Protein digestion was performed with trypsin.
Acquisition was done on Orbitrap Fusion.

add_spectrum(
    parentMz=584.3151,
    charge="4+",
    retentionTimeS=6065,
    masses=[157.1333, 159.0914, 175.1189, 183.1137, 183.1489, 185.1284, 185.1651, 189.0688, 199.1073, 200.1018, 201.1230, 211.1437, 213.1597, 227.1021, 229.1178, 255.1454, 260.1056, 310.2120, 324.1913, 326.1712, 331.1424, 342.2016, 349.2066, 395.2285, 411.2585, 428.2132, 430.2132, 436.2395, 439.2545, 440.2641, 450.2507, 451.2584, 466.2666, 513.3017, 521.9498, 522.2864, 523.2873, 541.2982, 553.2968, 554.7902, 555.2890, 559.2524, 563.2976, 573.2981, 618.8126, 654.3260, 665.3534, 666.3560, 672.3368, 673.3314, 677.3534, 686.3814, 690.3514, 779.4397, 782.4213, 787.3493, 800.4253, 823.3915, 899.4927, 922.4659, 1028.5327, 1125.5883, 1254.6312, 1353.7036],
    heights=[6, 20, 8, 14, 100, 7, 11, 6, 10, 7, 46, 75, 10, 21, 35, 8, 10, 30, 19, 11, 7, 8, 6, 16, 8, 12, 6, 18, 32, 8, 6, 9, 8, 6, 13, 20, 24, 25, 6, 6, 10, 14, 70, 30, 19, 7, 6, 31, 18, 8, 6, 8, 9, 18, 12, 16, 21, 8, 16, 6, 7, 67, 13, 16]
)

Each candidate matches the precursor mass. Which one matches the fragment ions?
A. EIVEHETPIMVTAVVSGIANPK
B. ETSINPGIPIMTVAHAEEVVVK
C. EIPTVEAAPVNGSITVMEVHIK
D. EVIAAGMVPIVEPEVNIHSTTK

Final answer: D, EVIAAGMVPIVEPEVNIHSTTK.

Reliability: 0.99
Peak assignments: [(183.1489, "int(PI-28)"), (211.1437, "int(PI)"), (563.2976, "y10^2"), (1125.5883, "y10"), (201.1230, "a2"), (229.1178, "b2"), (439.2545, "int(PIVE)"), (573.2981, "y5"), (310.2120, "int(VPI)"), (541.2982, "b6"), (523.2873, "b6-18"), (227.1021, "int(EP)"), (800.4253, "y7"), (522.2864, "y14^3 isotope"), (618.8126, "y11-18^2"), (324.1913, "b3-18"), (436.2395, "y4"), (672.3368, "b7"), (899.4927, "y8"), (1353.7036, "y12"), (395.2285, "b4-18"), (1254.6312, "y11"), (521.9498, "y14^3"), (782.4213, "y14^2"), (326.1712, "int(VEP)"), (185.1651, "int(VI-28)"), (199.1073, "int(EP-28)"), (555.2890, "y5-18"), (260.1056, "int(AGM)"), (213.1597, "int(VI)"), (690.3514, "int(PEVNIH)"), (686.3814, "y6"), (466.2666, "b5-18"), (342.2016, "b3"), (1028.5327, "y9"), (200.1018, "int(AAG)"), (331.1424, "int(AAGM)"), (185.1284, "int(IA)"), (654.3260, "b7-18"), (665.3534, "int(PIVEPE)"), (513.3017, "a6"), (349.2066, "y3"), (553.2968, "int(PEVNI)"), (677.3534, "y12^2"), (450.2507, "y8^2"), (189.0688, "int(GM)"), (157.1333, "int(IA-28)"), (554.7902, "y10-17^2")]